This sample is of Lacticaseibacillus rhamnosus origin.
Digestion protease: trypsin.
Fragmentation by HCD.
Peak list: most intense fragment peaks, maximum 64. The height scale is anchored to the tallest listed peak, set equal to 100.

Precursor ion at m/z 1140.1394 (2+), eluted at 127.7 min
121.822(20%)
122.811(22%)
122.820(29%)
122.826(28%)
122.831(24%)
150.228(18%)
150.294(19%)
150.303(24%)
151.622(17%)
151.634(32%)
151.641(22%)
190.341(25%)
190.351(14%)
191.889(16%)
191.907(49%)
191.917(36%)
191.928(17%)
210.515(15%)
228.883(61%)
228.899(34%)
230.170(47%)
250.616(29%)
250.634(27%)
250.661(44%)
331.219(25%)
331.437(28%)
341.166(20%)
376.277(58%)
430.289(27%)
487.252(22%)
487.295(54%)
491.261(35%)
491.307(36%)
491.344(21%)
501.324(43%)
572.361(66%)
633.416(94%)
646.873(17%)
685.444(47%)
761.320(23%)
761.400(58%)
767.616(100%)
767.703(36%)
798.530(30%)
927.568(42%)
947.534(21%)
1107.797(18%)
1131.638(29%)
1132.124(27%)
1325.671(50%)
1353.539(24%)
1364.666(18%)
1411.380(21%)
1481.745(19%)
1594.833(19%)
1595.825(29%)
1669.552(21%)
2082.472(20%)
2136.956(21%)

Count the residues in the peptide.
It contains 17 residues.

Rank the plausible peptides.
[+229.1629]-TVAAILENYQQADGTVK[+229.1629] (confidence 0.99)

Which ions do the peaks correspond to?
230.170 is whole tag, 331.219 is b1, 376.277 is y1, 430.289 is b2, 501.324 is b3, 572.361 is b4, 633.416 is y4, 685.444 is b5, 798.530 is b6, 927.568 is b7, 947.534 is y7, 1481.745 is y11, 1594.833 is y12, 1595.825 is y12 iso1